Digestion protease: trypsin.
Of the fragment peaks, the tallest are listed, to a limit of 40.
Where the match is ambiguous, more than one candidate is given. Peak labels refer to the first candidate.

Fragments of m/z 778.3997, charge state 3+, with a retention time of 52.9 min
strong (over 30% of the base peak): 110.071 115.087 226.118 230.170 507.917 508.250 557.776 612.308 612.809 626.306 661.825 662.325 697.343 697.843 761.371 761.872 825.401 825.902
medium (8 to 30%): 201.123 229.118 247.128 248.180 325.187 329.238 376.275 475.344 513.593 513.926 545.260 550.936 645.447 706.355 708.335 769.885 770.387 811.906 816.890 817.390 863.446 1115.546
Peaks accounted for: 247.128 (y2 +DI) | 329.238 (b1 +[+229.1629]-V) | 863.446 (b6) | 557.776 (b8²⁺ +HN) | 626.306 (b9²⁺ +H) | 661.825 (b10²⁺ +A) | 697.343 (b11²⁺ +A) | 761.371 (b12²⁺ +Q) | 825.401 (b13²⁺ +Q) | 229.118 (y2-H2O) | 816.890 (b13-NH3²⁺) | 325.187 (int. PQV) | 110.071 (H immonium) | 230.170 (cleaved tag) | 662.325 (b10²⁺+i) | 697.843 (b11²⁺+i) | 761.872 (b12²⁺+i) | 817.390 (b13-NH3²⁺+i) | 825.902 (b13²⁺+i)
What it could be:
#1 [+229.1629]-VYAGNEHNHAAQQPQVLDI: 0.99
Explained intensity: 59%